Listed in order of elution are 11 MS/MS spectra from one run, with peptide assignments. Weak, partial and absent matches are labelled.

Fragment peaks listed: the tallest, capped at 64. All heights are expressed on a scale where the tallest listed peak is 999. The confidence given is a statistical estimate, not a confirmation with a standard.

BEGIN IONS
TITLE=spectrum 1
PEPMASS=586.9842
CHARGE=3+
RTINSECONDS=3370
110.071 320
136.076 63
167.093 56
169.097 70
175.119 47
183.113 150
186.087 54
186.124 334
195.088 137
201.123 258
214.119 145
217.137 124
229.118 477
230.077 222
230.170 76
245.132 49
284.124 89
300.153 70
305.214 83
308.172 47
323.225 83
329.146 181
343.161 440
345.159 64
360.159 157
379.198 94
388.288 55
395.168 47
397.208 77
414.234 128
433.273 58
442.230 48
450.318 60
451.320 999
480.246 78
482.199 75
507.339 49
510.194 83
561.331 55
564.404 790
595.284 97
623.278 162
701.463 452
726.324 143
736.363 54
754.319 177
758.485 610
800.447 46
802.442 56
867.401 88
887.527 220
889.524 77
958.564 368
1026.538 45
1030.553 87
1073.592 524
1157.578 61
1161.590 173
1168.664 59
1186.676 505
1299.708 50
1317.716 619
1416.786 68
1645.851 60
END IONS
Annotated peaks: 451.320 = y1 +K[TMTpro], 564.404 = y2 +I, 701.463 = y3 +H, 758.485 = y4 +G, 887.527 = y5 +E, 958.564 = y6 +A, 1073.592 = y7 +D, 1186.676 = y8 +L, 1317.716 = y9 +M, 1416.786 = y10 +V, 1645.851 = y12 +DN, 229.118 = b2 +LD, 343.161 = b3 +N, 442.230 = b4 +V, 1168.664 = y8-H2O, 1299.708 = y9-H2O, 201.123 = a2, 414.234 = a4, 167.093 = internal GH-CO, 186.124 = internal NV-CO, 195.088 = internal GH, 214.119 = internal NV, 217.137 = internal ML-CO, 230.077 = internal DN, 245.132 = internal ML, 300.153 = internal LDA, 308.172 = internal GHI, 329.146 = internal DNV, 345.159 = internal NVM, 360.159 = internal MLD, 395.168 = internal AEGH, 110.071 = imm(H), 305.214 = whole tag
Suggested sequence: LDNVMLDAEGHIK[TMTpro]
Confidence: almost certain, 99%
Calculated monoisotopic mass: 1757.9307 Da
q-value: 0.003
Order not fixed by the main ion series: none

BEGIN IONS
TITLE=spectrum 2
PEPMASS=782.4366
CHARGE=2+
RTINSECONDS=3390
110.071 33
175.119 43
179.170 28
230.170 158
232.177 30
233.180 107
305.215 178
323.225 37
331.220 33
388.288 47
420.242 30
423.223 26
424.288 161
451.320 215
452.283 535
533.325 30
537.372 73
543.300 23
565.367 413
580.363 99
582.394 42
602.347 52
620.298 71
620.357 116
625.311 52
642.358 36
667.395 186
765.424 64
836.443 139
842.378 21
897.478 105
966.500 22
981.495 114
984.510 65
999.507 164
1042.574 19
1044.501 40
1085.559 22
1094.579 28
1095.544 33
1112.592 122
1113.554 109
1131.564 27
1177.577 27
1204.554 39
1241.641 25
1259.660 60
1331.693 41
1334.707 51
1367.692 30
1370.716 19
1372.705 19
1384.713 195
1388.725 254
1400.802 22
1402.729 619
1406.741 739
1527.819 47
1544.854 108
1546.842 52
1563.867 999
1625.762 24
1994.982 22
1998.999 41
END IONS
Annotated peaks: 451.320 = y1 +K[TMTpro], 580.363 = y2 +E, 667.395 = y3 +S, 999.507 = y5 +W[Dioxidation]N, 1112.592 = y6 +I, 452.283 = b1 +[TMTpro]-F, 565.367 = b2 +I, 897.478 = b4 +W[Dioxidation]N, 984.510 = b5 +S, 1113.554 = b6 +E, 981.495 = y5-H2O, 1094.579 = y6-H2O, 765.424 = b3-H2O, 966.500 = b5-H2O, 1095.544 = b6-H2O, 424.288 = a1, 537.372 = a2, 1085.559 = a6, 1563.867 = precursor, 305.215 = whole tag
Suggested sequence: [TMTpro]-FIW[Dioxidation]NSEK[TMTpro]
Confidence: highly likely, 90%
Calculated monoisotopic mass: 1562.8590 Da
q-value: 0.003
Order not fixed by the main ion series: W3-N4

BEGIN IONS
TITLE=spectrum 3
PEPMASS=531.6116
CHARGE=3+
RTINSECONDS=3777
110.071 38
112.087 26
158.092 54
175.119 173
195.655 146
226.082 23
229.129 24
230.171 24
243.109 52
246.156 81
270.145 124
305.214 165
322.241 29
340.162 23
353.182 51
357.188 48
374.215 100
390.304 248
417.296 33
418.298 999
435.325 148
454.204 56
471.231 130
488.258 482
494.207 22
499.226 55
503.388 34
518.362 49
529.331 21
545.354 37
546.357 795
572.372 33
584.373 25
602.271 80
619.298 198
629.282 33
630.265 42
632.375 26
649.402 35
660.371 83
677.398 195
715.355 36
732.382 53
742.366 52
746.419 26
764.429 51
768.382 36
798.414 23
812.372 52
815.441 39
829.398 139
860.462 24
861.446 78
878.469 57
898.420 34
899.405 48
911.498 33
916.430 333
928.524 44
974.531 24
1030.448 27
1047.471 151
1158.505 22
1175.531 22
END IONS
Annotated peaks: 175.119 = y1 +R, 246.156 = y2 +A, 374.215 = y3 +Q, 488.258 = y4 +N, 619.298 = y5 +M, 732.382 = y6 +L, 829.398 = y7 +N[Ammonia-loss], 916.430 = y8 +S, 1047.471 = y9 +M, 1175.531 = y10 +Q, 418.298 = b1 +[TMTpro]-I, 546.357 = b2 +Q, 677.398 = b3 +M, 764.429 = b4 +S, 861.446 = b5 +N[Ammonia-loss], 974.531 = b6 +L, 158.092 = y1-NH3, 229.129 = y2-NH3, 357.188 = y3-NH3, 471.231 = y4-NH3, 602.271 = y5-NH3, 715.355 = y6-NH3, 812.372 = y7-NH3, 898.420 = y8-H2O, 899.405 = y8-NH3, 1030.448 = y9-NH3, 1158.505 = y10-NH3, 529.331 = b2-NH3, 660.371 = b3-NH3, 746.419 = b4-H2O, 390.304 = a1, 518.362 = a2, 649.402 = a3, 243.109 = internal NQ, 112.087 = imm(R-NH3), 305.214 = whole tag
Suggested sequence: [TMTpro]-IQMSN[Ammonia-loss]LMNQAR
Confidence: about even, 60%
Next best: [TMTpro]-IQMSNLMN[Ammonia-loss]QAR (less likely, 5%)

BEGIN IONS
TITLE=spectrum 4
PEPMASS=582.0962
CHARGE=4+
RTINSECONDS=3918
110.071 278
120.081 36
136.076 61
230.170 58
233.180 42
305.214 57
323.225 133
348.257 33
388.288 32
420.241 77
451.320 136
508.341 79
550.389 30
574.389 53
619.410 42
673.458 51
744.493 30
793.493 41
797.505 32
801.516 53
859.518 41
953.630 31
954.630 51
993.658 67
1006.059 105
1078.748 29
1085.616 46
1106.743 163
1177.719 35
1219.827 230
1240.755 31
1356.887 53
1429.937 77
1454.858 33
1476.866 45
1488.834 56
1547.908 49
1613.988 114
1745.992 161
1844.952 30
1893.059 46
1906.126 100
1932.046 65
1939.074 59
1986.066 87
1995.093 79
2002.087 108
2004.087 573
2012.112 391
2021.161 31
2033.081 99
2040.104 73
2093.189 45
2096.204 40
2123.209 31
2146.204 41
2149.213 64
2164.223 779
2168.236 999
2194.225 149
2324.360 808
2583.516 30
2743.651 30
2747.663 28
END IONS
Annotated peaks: 451.320 = y1 +K[TMTpro], 550.389 = y2 +V, 1085.616 = y7, 1906.126 = y11, 420.241 = b1 +[TMTpro]-D, 1240.755 = b5, 1488.834 = b7 +PE[Cation:Na], 120.081 = imm(F), 305.214 = whole tag
Suggested sequence: [TMTpro]-DLFQK[TMTpro]PEVSTVK[TMTpro] with a sodium ion in place of a proton (+21.982 Da) (unlocalised)
Confidence: about even, 40%

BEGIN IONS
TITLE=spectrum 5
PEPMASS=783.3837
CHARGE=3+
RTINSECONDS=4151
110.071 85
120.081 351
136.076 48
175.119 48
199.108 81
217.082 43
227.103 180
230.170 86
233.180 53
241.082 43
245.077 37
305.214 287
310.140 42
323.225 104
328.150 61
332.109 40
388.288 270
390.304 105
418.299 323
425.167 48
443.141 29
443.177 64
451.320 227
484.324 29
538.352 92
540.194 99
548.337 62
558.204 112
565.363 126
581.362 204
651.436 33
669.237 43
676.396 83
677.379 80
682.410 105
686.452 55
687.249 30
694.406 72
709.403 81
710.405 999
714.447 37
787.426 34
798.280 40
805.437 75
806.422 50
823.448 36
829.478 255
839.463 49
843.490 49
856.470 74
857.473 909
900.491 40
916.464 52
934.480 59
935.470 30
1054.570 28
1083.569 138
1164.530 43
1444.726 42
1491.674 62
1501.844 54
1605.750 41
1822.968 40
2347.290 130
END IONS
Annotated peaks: no ion series assigned
Suggested sequence: no reliable match

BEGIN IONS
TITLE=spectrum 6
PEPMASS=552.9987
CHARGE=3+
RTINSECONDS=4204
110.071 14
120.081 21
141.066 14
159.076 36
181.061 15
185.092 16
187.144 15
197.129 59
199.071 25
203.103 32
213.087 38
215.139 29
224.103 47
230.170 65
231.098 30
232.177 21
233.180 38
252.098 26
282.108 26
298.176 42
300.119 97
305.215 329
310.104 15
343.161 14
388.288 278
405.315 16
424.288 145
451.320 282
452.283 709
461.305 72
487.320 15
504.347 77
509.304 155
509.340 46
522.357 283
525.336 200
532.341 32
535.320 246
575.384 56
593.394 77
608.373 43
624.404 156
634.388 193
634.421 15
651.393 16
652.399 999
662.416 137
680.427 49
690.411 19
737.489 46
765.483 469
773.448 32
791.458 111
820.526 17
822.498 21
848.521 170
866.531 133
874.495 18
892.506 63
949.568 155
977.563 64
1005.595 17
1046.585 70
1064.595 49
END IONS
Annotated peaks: 451.320 = y1 +K[TMTpro], 522.357 = y2 +A, 593.394 = y3 +A, 680.427 = y4 +S, 791.458 = y5 +E[Dehydrated], 892.506 = y6 +T, 1005.595 = y7 +L, 452.283 = b1 +[TMTpro]-F, 652.399 = b3 +TV, 765.483 = b4 +L, 866.531 = b5 +T, 977.563 = b6 +E[Dehydrated], 1064.595 = b7 +S, 504.347 = y2-H2O, 575.384 = y3-H2O, 662.416 = y4-H2O, 773.448 = y5-H2O, 874.495 = y6-H2O, 535.320 = b2-H2O, 634.388 = b3-H2O, 848.521 = b5-H2O, 1046.585 = b7-H2O, 424.288 = a1, 525.336 = a2, 624.404 = a3, 737.489 = a4, 949.568 = a6, 141.066 = internal SA-H2O, 159.076 = internal SA, 181.061 = internal E[Dehydrated]S-H2O, 185.092 = internal TE[Dehydrated]-CO, 187.144 = internal LT-CO, 197.129 = internal LT-H2O, 199.071 = internal E[Dehydrated]S, 213.087 = internal TE[Dehydrated], 215.139 = internal LT, 282.108 = internal TE[Dehydrated]S-H2O, 300.119 = internal TE[Dehydrated]S, 120.081 = imm(F), 305.215 = whole tag
Suggested sequence: [TMTpro]-FTVLTE[Dehydrated]SAAK[TMTpro]
Confidence: about even, 55%
Next best: [TMTpro]-FTVLTES[Dehydrated]AAK[TMTpro] (less likely, 30%)

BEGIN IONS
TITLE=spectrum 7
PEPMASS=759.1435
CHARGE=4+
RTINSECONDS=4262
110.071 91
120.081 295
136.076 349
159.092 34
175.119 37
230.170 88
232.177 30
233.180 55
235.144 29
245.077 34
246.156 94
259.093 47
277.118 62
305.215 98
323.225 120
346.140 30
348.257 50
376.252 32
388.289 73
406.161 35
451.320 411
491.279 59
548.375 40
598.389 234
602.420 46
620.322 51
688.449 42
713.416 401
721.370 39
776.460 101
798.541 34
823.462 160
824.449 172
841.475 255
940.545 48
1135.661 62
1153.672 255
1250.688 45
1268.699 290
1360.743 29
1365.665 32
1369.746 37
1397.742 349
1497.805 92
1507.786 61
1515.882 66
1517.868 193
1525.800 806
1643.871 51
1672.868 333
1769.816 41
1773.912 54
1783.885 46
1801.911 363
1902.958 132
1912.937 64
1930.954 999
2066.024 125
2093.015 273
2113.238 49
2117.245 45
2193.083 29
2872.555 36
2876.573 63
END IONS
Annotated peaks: 451.320 = y1 +K[TMTpro], 598.389 = y2 +F, 713.416 = y3 +N[Deamidated], 841.475 = y4 +Q, 940.545 = y5 +V, 376.252 = b1 +[TMTpro]-A, 491.279 = b2 +D, 620.322 = b3 +E, 721.370 = b4 +T, 1153.672 = b5 +K[TMTpro], 1268.699 = b6 +D, 1397.742 = b7 +E, 1525.800 = b8 +Q, 1672.868 = b9 +F, 1801.911 = b10 +E, 1930.954 = b11 +E, 2193.083 = b13 +YV, 823.462 = y4-H2O, 824.449 = y4-NH3, 1135.661 = b5-H2O, 1250.688 = b6-H2O, 1507.786 = b8-H2O, 1912.937 = b11-H2O, 348.257 = a1, 1369.746 = a7, 1497.805 = a8, 1773.912 = a10, 1902.958 = a11, 245.077 = internal DE, 259.093 = internal EE, 277.118 = internal FE, 406.161 = internal FEE, 120.081 = imm(F), 136.076 = imm(Y), 305.215 = whole tag
Suggested sequence: [TMTpro]-ADETK[TMTpro]DEQFEEYVQN[Deamidated]FK[TMTpro]
Confidence: almost certain, 99%
Calculated monoisotopic mass: 3032.5436 Da
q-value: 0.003
Order not fixed by the main ion series: none

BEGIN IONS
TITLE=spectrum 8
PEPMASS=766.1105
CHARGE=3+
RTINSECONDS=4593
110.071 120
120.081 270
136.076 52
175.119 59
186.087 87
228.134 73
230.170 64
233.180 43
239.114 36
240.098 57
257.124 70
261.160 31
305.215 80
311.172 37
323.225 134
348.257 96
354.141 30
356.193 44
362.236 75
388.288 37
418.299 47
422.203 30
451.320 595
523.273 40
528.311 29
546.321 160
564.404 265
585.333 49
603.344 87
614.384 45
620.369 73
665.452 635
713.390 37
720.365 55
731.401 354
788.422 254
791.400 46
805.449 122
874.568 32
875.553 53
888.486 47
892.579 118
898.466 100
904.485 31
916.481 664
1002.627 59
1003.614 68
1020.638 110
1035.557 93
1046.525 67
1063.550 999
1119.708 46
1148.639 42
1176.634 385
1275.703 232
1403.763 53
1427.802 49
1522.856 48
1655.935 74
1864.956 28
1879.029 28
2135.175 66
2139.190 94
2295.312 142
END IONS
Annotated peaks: 451.320 = y1 +K[TMTpro], 564.404 = y2 +L, 665.452 = y3 +T, 892.579 = y5 +QV, 1020.638 = y6 +Q, 1119.708 = y7 +V, 362.236 = b1 +[TMTpro]-G, 546.321 = b3 +PS, 603.344 = b4 +G, 731.401 = b5 +Q, 788.422 = b6 +G, 916.481 = b7 +Q, 1063.550 = b8 +F, 1176.634 = b9 +L, 1275.703 = b10 +V, 1403.763 = b11 +Q, 874.568 = y5-H2O, 875.553 = y5-NH3, 1002.627 = y6-H2O, 1003.614 = y6-NH3, 528.311 = b3-H2O, 585.333 = b4-H2O, 713.390 = b5-H2O, 898.466 = b7-H2O, 1046.525 = b8-NH3, 888.486 = a7, 1035.557 = a8, 1148.639 = a9, 186.087 = internal GQ, 228.134 = internal VQ, 257.124 = internal QQ, 261.160 = internal FL, 356.193 = internal VQQ, 120.081 = imm(F), 305.215 = whole tag
Suggested sequence: [TMTpro]-GPSGQGQFLVQQVTLK[TMTpro] at M+1
Confidence: highly likely, 90%
Calculated monoisotopic mass: 2294.3244 Da
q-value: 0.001
Order not fixed by the main ion series: P2-S3, Q12-V13

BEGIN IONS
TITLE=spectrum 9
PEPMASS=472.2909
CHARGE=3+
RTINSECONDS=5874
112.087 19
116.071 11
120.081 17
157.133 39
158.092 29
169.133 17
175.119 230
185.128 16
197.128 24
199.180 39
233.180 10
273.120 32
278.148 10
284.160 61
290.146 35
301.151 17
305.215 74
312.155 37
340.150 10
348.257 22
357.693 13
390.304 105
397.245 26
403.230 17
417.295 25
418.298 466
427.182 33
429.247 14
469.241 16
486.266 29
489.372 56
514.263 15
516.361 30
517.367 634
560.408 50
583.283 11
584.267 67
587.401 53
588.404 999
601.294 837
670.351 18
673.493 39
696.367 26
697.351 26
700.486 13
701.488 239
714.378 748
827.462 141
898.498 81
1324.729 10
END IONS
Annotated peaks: 175.119 = y1 +R, 290.146 = y2 +D, 403.230 = y3 +L, 486.266 = y4 +T[Dehydrated], 601.294 = y5 +D, 301.151 = y5 2+, 714.378 = y6 +L, 357.693 = y6 2+, 827.462 = y7 +L, 898.498 = y8 +A, 418.298 = b1 +[TMTpro]-L, 517.367 = b2 +V, 588.404 = b3 +A, 701.488 = b4 +L, 158.092 = y1-NH3, 273.120 = y2-NH3, 469.241 = y4-NH3, 583.283 = y5-H2O, 584.267 = y5-NH3, 696.367 = y6-H2O, 697.351 = y6-NH3, 390.304 = a1, 489.372 = a2, 560.408 = a3, 673.493 = a4, 157.133 = internal AL-CO, 169.133 = internal T[Dehydrated]L-CO, 185.128 = internal AL, 197.128 = internal T[Dehydrated]L, 312.155 = internal LDT[Dehydrated], 427.182 = internal DT[Dehydrated]LD, 112.087 = imm(R-NH3), 305.215 = whole tag
Suggested sequence: [TMTpro]-LVALLDT[Dehydrated]LDR
Confidence: highly likely, 90%
Calculated monoisotopic mass: 1413.8516 Da
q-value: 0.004
Order not fixed by the main ion series: none

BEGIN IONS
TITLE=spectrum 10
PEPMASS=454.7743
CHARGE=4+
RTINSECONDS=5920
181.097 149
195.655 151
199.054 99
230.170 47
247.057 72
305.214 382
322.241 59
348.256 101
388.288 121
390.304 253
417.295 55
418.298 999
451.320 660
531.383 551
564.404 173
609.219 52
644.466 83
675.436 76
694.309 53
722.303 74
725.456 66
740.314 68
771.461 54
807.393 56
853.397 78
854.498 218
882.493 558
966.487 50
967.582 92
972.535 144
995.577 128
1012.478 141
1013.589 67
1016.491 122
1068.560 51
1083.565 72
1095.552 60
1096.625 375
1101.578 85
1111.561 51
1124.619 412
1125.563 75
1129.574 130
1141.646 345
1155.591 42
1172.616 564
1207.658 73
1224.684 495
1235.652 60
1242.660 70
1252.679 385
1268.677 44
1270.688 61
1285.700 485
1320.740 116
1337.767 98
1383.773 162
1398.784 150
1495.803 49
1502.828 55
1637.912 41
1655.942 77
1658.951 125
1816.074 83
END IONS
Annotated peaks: 451.320 = y1 +K[TMTpro], 564.404 = y2 +L, 972.535 = y5 +LE[Cation:Ca]Q, 1101.578 = y6 +E, 1172.616 = y7 +A, 1285.700 = y8 +L, 1398.784 = y9 +L, 418.298 = b1 +[TMTpro]-I, 531.383 = b2 +L, 644.466 = b3 +L, 1124.619 = b7, 1252.679 = b8 +Q, 675.436 = y3-NH3, 1083.565 = y6-H2O, 1155.591 = y7-NH3, 1268.677 = y8-NH3, 1235.652 = b8-NH3, 390.304 = a1, 1096.625 = a7, 1224.684 = a8, 1816.074 = precursor, 305.214 = whole tag
Suggested sequence: [TMTpro]-ILLAELEQLK[TMTpro], carrying a calcium ion in place of two protons (+37.947 Da) at an undetermined site
Confidence: highly likely, 90%

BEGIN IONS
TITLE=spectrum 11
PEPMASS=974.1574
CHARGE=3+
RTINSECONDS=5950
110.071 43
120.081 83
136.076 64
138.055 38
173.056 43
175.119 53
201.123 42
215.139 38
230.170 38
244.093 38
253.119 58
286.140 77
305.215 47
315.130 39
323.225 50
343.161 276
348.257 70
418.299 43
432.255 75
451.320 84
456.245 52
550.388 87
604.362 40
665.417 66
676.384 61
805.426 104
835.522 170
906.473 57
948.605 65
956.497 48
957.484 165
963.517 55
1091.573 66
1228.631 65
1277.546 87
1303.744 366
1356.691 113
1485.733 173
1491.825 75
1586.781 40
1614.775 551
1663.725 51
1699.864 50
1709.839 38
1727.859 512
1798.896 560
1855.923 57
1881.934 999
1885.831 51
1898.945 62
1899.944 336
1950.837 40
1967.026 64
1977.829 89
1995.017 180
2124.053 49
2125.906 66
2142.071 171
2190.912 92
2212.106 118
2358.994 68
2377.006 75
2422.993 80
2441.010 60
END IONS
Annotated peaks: 418.299 = b1 +[TMTpro]-L, 604.362 = b3 +AD, 963.517 = b6 +VME, 1091.573 = b7 +Q, 1228.631 = b8 +H, 1356.691 = b9 +Q, 1485.733 = b10 +E, 1614.775 = b11 +E, 1727.859 = b12 +L, 1798.896 = b13 +A, 1899.944 = b14 +T, 2142.071 = b16 +IE, 1709.839 = b12-H2O, 1881.934 = b14-H2O, 1995.017 = b15-H2O, 2124.053 = b16-H2O, 1586.781 = a11, 1699.864 = a12, 215.139 = internal TI, 244.093 = internal DAG, 286.140 = internal ADV, 315.130 = internal DAGA, 110.071 = imm(H), 136.076 = imm(Y), 305.215 = whole tag
Suggested sequence: [TMTpro]-LADVMEQHQEELATIEALDAGAVY
Confidence: almost certain, 99%
Calculated monoisotopic mass: 2919.4496 Da
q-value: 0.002
Order not fixed by the main ion series: A2-D3, V4-E6, I15-E16, A17-Y24

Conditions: organism=Rattus norvegicus. Experimental condition: material: hippocampus; time: aged (70 weeks old at start); tmt mix: ethanol gavage and water gavage rats; fraction: 13. Digestion enzyme: trypsin. Instrument = Q Exactive HF.